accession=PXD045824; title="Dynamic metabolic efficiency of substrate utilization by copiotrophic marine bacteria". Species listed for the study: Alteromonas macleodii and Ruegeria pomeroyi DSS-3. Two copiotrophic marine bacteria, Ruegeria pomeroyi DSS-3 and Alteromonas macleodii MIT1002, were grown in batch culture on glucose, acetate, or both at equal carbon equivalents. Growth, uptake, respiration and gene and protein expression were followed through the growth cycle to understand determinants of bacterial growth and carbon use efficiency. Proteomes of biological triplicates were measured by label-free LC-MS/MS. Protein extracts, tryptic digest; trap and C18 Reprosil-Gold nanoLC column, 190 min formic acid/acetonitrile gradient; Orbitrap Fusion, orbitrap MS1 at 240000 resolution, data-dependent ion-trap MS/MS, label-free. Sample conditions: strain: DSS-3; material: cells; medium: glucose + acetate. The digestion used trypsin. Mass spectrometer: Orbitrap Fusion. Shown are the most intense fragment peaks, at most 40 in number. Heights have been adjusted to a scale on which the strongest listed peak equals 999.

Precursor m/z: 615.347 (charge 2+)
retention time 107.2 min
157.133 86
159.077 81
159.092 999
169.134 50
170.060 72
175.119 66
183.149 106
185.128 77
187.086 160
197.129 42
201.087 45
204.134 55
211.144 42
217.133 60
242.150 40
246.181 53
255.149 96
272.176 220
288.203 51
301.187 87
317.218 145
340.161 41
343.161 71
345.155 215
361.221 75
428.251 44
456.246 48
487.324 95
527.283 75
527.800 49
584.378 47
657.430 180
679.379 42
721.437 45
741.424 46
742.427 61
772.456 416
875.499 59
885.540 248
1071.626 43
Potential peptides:
- SAWIDGLGIAVK (confident)
Formula: C57H92N14O16
Theoretical neutral mass: 1228.6816 Da
Intensity explained: 62%
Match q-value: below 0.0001
Protein: Ornithine cyclodeaminase/mu-crystallin family protein (SPO3821, Q5LLV0)
Protein positions: 51-62
Stretches of unproven order: S1-A2, G6-L7, G8-I9, V11-K12
Identified fragments:
* 246.181 = y2
* 317.218 = y3
* 487.324 = y5
* 657.430 = y7
* 772.456 = y8
* 885.540 = y9
* 1071.626 = y10
* 159.077 = b2
* 345.155 = b3
* 527.800 = y10-NH3++
* 157.133 = int. IA-CO
* 185.128 = int. IA
* 242.150 = int. GIA
* 343.161 = int. DGLG
* 159.092 = immonium W
Likely also present: KGTLALHFVPVLGGSAFK (3+, m/z 614.69): b6 584.378, y7 679.379, b7 721.437, y9 875.499